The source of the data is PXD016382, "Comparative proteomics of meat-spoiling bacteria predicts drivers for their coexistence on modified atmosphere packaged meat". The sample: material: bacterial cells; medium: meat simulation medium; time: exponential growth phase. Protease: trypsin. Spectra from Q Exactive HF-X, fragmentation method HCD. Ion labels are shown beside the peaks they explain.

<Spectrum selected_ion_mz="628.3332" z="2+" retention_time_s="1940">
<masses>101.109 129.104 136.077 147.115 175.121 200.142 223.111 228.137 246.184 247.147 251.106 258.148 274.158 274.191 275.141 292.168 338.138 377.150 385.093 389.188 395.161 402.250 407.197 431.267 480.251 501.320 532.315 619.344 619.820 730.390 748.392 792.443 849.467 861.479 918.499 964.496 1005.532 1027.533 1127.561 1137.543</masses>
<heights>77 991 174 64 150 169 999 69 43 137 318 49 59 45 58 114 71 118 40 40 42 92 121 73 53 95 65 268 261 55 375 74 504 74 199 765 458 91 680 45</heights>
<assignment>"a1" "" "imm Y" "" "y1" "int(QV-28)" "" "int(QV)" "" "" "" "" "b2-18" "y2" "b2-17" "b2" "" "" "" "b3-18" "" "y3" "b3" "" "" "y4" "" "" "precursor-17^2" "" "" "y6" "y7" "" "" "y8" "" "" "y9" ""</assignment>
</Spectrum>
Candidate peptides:
  KYN[Deamidated]GYQVQVR (0.99)
Chemical formula: C56H86N16O17 | Calculated monoisotopic mass: 1254.6357 Da | Error: +12.9 ppm | Explained intensity: 43% | Bond coverage: 8 of 9 | Source protein: dextransucrase (KIJ07_01180, A0ABS7V231) | Organism: Leuconostoc gelidum | Observed mass: 1254.652 Da | Residues whose order the peaks leave open: Y5-Q6